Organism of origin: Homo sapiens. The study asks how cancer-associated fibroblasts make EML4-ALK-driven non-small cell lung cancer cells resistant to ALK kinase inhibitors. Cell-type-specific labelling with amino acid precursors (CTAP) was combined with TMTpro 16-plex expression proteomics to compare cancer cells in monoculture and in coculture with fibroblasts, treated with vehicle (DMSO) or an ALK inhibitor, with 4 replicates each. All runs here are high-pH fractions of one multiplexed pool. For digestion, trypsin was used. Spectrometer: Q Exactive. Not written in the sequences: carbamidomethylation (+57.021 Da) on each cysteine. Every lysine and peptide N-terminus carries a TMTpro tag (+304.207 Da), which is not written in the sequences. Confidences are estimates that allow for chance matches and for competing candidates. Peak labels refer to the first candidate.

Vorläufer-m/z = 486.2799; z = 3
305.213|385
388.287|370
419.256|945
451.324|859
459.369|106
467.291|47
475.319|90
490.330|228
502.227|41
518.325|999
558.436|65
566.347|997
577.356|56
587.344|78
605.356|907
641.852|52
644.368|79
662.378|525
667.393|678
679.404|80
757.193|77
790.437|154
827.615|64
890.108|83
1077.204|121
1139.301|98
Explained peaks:
y1	451.324
y2	566.347
y3	667.393
b1	419.256
b2	518.325
b3	605.356
b4	662.378
b5	790.437
b3-H2O	587.344
b4-H2O	644.368
a2	490.330
a3	577.356
tag ion	305.213
Best hit: NVSGQTDK [very strong]
PTMs: only the fixed ones
Molecular formula: C49[13C]14H107N13[15N]4O21
Calculated monoisotopic mass: 1455.8179 Da
Matched intensity: 84%
Bonds covered: 7 of 7
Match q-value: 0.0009
Order not fixed by the main ion series: none